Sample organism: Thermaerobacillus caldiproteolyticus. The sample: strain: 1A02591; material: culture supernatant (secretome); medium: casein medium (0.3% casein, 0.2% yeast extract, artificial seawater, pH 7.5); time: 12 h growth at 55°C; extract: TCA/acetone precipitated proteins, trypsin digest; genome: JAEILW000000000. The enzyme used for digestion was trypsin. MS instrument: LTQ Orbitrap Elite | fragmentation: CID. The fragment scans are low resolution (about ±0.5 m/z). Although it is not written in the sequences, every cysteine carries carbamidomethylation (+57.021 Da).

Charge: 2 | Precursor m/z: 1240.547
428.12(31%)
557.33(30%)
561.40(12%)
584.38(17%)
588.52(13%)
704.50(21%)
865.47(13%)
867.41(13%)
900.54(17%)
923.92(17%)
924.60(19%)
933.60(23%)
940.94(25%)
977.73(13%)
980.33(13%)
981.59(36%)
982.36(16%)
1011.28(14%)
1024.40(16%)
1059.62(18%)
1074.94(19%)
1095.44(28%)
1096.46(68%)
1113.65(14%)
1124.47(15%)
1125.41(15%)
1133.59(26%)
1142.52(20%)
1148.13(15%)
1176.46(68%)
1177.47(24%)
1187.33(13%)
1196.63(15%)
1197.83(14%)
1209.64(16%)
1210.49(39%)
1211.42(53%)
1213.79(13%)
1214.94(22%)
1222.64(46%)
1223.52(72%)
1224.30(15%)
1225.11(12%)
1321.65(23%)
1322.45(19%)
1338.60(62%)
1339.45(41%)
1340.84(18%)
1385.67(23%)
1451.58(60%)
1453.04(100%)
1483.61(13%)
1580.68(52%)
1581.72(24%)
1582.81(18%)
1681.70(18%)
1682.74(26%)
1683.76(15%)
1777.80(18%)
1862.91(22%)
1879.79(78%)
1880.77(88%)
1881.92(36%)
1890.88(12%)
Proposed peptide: ADENGNPTTELQDNGGYFEPSPK
Est. probability: 0.99
Other candidates: nothing close
Calculated mass: 2479.0775 Da | Matched intensity: 42% | From protein: Glutamine synthetase (HNR31_002105, A0A7V9Z764)
Fragment ions: y4+ (428.12), y5+ (557.33), y6+ (704.50), y7+ (867.41), y8+ (924.60), y9+ (981.59), y10+ (1095.44), y11+ (1210.49), y12+ (1338.60), y13+ (1451.58), y14+ (1580.68), y15+ (1681.70), y17+ (1879.79), b9+ (900.54), b11+ (1142.52), b13+ (1385.67), b10-H2O+ (1011.28), b11-H2O+ (1124.47), b11-NH3+ (1125.41), y12+ isotope (1339.45), y14+ isotope (1581.72), y17+ isotope (1880.77)